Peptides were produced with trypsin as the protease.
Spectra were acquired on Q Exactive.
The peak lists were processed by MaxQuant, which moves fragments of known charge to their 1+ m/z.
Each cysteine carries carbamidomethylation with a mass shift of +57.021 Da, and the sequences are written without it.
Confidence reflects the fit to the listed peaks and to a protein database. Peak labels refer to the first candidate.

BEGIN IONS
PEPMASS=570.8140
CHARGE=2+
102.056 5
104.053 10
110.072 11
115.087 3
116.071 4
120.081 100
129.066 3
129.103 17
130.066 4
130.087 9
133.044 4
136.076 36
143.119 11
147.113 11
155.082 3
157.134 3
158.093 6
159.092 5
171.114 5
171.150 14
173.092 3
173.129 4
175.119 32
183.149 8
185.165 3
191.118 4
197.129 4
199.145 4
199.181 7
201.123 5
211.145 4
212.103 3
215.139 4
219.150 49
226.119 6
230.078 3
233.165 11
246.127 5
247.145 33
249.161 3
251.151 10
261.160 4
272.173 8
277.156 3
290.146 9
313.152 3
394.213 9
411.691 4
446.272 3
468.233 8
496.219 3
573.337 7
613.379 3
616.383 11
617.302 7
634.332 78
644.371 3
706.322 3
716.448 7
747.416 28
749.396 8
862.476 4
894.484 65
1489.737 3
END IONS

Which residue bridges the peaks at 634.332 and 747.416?
The two peaks differ by 113.084; this matches leucine or isoleucine (L/I), residue mass 113.084.

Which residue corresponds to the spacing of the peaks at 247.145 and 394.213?
A difference of 147.068 is observed; it matches phenylalanine (F), residue mass 147.068.

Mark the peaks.
y1 at 175.12 | y5 at 634.33 | y6 at 747.42 | y7 at 894.48 | b2 at 247.15 | b3 at 394.21 | y1-NH3 at 158.09 | y5-NH3 at 617.30 | a2 at 219.15 | int. LP-CO at 183.15 | int. LP at 211.15 | int. PQ at 226.12 | int. FL-CO at 233.17 | int. FL at 261.16 | int. PQS at 313.15 | immonium F at 120.08

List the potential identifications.
FVFLPQSFR (99%)

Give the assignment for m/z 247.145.
Ion b2 is the peak at m/z 247.145: the first 2 residues (FV), charge 1+.

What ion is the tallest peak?
m/z 120.081 = immonium F; the immonium ion of phenylalanine.

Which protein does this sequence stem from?
Abnormal spindle-like microcephaly-associated protein ASH domain-containing protein (Tb03.1J15.770, Q57XV2), residues 1079 to 1087.